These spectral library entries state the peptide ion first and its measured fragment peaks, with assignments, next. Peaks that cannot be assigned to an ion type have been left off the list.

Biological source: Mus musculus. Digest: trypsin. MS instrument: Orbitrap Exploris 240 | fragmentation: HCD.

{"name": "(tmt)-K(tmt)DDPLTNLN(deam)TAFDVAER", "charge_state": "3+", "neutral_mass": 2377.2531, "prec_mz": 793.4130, "x": [120.079, 158.090, 175.116, 201.083, 216.094, 230.166, 287.131, 351.726, 358.166, 375.193, 400.234, 409.238, 435.180, 457.764, 474.259, 514.305, 555.823, 564.828, 589.283, 612.844, 621.848, 678.389, 702.441, 727.390, 735.900, 736.349, 807.384, 817.469, 908.431, 1005.445, 1006.436, 1023.456, 1136.537, 1242.691, 1250.578, 1351.619, 1544.746, 1561.758], "RelativeIntensity": [3, 2, 15, 1, 2, 7, 2, 14, 3, 3, 4, 100, 2, 8, 25, 12, 8, 7, 4, 3, 14, 3, 4, 2, 4, 4, 8, 15, 39, 1, 3, 22, 5, 2, 4, 4, 2, 9], "ann": ["Imm-F", "y1-17", "y1", "internal-AE", "internal-TN", "whole tag", "y2-17", "b2^2", "y3-17", "y3", "b3-18^2", "b3^2", "internal-N(deam)TAF", "b4^2", "y4", "b5^2", "b6-18^2", "b6^2", "y5", "b7-18^2", "b7^2", "b8^2", "b2", "b9-17^2", "b9^2", "y6", "y7", "b3", "y8", "y9-18", "y9-17", "y9", "y10", "b7", "y11", "y12", "y14-17", "y14"]}
Conf.: high

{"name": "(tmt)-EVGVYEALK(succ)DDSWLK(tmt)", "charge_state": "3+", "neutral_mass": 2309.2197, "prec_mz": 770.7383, "x": [136.074, 159.089, 203.063, 230.166, 231.057, 265.114, 293.108, 318.088, 329.705, 331.213, 342.197, 344.140, 359.207, 364.144, 376.270, 430.279, 457.222, 458.274, 459.165, 489.352, 515.294, 546.197, 586.367, 614.361, 675.427, 744.449, 749.426, 762.458, 777.421, 859.472, 877.483, 906.461, 949.503, 959.487, 974.498, 976.490, 977.497, 992.508, 1062.584, 1072.567, 1090.579, 1220.615, 1333.691, 1548.736], "RelativeIntensity": [36, 34, 3, 27, 3, 2, 12, 3, 2, 4, 4, 10, 17, 2, 79, 5, 3, 17, 10, 89, 36, 2, 22, 100, 34, 2, 7, 29, 61, 2, 20, 77, 8, 4, 5, 2, 77, 36, 6, 3, 31, 10, 2, 2], "ann": ["Imm-Y", "Imm-W", "internal-DS", "whole tag", "internal-DD", "internal-YE-28", "internal-YE", "internal-DDS", "y3-17^2", "a1", "internal-LK(succ)", "internal-K(succ)D", "b1", "internal-YEA", "y1", "a2", "internal-LK(succ)D", "b2", "internal-K(succ)DD", "y2", "b3", "internal-K(succ)DDS", "a4", "b4", "y3", "y4-18", "a5", "y4", "b5", "y5-18", "y5", "b6", "a7", "b7-18", "y6-18", "y14^2", "b7", "y6", "a8", "b8-18", "b8", "y7", "y8", "b11"]}
Conf.: fairly high